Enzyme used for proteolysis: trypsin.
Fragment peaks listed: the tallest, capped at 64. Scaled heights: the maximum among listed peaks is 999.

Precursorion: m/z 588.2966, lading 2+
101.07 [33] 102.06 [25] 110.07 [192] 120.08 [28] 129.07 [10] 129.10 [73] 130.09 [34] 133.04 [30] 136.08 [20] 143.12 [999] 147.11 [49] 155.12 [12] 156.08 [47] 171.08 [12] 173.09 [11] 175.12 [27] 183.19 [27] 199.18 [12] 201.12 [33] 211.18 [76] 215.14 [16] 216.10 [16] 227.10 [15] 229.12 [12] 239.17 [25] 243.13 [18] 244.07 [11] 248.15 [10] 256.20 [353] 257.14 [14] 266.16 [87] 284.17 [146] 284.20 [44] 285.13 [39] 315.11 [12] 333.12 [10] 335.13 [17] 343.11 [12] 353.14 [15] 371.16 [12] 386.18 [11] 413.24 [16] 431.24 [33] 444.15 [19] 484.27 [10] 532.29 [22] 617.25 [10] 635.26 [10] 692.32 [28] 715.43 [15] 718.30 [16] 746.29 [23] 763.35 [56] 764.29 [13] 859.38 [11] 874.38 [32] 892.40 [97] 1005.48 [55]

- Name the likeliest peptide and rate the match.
  (+57.02)-LLEAC(+57.02)TFHK 90%

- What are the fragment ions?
  immonium E = 102.06, immonium H = 110.07, immonium F = 120.08, y1-H2O+ = 129.10, y1-NH3+ = 130.09, immonium C(cam) = 133.04, a1+ = 143.12, y1+ = 147.11, int(LE-CO) = 215.14, int(LE) = 243.13, a2+ = 256.20, int(FH-CO) = 257.14, y2-H2O+ = 266.16, y2+ = 284.17, b2+ = 284.20, int(FH) = 285.13, int(AC(+57.02)T-H2O) = 315.11, int(AC(+57.02)T) = 333.12, int(TFH) = 386.18, b3+ = 413.24, y3+ = 431.24, b4+ = 484.27, y4+ = 532.29, y5+ = 692.32, y6+ = 763.35, y7-H2O+ = 874.38, y7+ = 892.40, y8+ = 1005.48

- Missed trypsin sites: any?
  No.